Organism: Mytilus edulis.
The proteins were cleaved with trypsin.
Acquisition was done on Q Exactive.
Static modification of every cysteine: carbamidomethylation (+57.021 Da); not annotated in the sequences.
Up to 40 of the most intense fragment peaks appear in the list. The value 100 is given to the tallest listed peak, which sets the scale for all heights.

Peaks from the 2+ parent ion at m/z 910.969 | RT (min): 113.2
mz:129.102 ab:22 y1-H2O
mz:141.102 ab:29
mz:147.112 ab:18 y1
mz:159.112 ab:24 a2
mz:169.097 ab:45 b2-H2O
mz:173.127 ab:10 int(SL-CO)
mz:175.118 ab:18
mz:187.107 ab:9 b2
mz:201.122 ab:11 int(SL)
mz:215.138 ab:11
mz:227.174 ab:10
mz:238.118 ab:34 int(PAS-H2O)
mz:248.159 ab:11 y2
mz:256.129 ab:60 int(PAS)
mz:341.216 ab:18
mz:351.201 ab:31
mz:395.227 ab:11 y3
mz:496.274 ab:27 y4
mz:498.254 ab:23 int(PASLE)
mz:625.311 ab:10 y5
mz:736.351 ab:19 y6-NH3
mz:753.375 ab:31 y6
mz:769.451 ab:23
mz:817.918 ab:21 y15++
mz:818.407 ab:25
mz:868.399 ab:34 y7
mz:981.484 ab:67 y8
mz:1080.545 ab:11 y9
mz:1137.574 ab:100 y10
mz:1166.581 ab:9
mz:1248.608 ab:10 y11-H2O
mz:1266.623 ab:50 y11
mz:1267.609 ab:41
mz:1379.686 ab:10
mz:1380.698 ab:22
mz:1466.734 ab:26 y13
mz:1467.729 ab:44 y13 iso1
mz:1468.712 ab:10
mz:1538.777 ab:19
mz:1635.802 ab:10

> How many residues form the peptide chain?
Length: 17 residues.

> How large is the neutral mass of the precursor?
1819.923 Da, obtained as 2 × (m/z − 1.00728).

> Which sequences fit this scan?
SVPASLEGVLDQETFTK - 99%

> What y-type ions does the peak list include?
y1, y2, y3, y4, y5, y6, y7, y8, y9, y10, y11, y13 and y15.

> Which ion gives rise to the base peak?
m/z 1137.574 is labelled y10, which refers to the last 10 residues (GVLDQETFTK), charge 1+.

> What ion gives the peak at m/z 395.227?
m/z 395.227 is assigned as y3, that is, the last 3 residues (FTK), charge 1+.

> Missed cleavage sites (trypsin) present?
Zero missed sites.